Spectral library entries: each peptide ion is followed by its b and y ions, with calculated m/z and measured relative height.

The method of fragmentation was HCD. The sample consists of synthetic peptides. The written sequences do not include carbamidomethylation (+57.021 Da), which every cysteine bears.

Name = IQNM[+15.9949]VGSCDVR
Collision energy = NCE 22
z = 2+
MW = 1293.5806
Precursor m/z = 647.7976
ProductMz  Relative  label
175.119  800  y1
242.150  6001  b2
274.187  3000  y2
356.193  1200  b3
389.214  400  y3
503.228  1899  b4
527.226  4299  y9++
549.245  700  y4
591.255  3799  y10++
602.297  2600  b5
636.277  1300  y5
659.318  400  b6
693.298  7300  y6
746.350  200  b7
792.367  3201  y7
939.402  1300  y8
1021.408  1200  b9
1053.445  10000  y9
1120.476  300  b10

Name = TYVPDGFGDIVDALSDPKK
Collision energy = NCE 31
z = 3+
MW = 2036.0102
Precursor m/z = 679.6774
ProductMz  Relative  label
147.113  600  y1
265.118  10000  b2
275.208  300  y2
364.187  1000  b3
372.261  4500  y3
486.772  100  y9++
487.287  300  y4
574.320  1100  y5
687.404  600  y6
731.383  500  y14++
758.441  1200  y7
788.896  600  y15++
837.423  6099  y16++
873.468  1899  y8
886.957  1200  y17++
972.536  1801  y9
1065.489  100  b10
1085.620  600  y10
1200.647  300  y11
1257.668  1000  y12
1404.737  100  y13
1461.758  300  y14
1576.785  200  y15

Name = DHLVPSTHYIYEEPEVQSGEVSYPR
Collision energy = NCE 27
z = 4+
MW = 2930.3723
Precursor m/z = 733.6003
ProductMz  Relative  label
175.119  300  y1
253.093  1801  b2
272.172  2000  y2
366.177  3000  b3
435.235  1500  y3
444.222  400  b8++
447.719  400  y8++
465.246  3999  b4
485.902  200  b12+++
511.749  500  y9++
522.267  4199  y4
525.754  1000  b9++
561.283  600  y10++
562.298  200  b5
582.296  1600  b10++
604.281  600  b15+++
621.336  3301  y5
663.828  1000  b11++
674.331  800  y12++
709.001  500  b18+++
728.008  800  y18+++
728.349  3000  b12++
750.378  1899  y6
792.870  10000  b13++
807.400  5400  y7
841.396  700  b14++
894.432  8301  y8
905.918  8701  b15++
941.447  500  y16++
955.452  1801  b16++
1019.481  600  b17++
1022.490  3701  y9
1050.500  400  b9
1091.508  200  y18++
1156.029  300  b20++
1163.584  1100  b10
1326.648  400  b11
1455.690  400  b12
1584.733  1200  b13

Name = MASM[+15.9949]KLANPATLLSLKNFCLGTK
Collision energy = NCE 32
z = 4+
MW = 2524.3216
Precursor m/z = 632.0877
ProductMz  Relative  label
147.113  2542  y1
203.085  4238  b2
248.160  847  y2
290.117  508  b3
305.182  2373  y3
375.188  339  b7++
418.266  1187  y4
432.209  678  b8++
480.736  1017  b9++
484.255  1017  y8++
516.254  508  b10++
540.797  847  y9++
554.980  3728  y15+++
565.247  508  b5
566.778  678  b11++
578.297  1526  y5
584.313  2881  y10++
640.855  4067  y11++
678.331  1356  b6
697.066  1017  y19+++
697.397  3728  y12++
725.365  1694  y6
746.078  847  y20+++
747.921  8306  y13++
749.368  2881  b7
775.089  3560  y21+++
783.440  3220  y14++
798.768  3389  y22+++
831.966  10000  y15++
839.408  5762  y7
863.411  2881  b8
888.987  1864  y16++
924.506  2712  y17++
967.503  3220  y8
981.048  1864  y18++
1031.501  339  b10
1045.096  1526  y19++
1080.587  1526  y9
1167.619  3560  y10
1280.703  1694  y11
1393.787  508  y12
1494.835  339  y13

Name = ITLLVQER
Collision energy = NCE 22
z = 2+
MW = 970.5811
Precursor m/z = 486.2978
ProductMz  Relative  label
175.119  200  y1
215.139  5498  b2
304.162  400  y2
328.223  1300  b3
379.232  2400  y6++
429.756  900  y7++
432.220  2500  y3
441.307  1300  b4
531.289  6499  y4
540.376  500  b5
644.373  5698  y5
757.457  10000  y6
858.504  2900  y7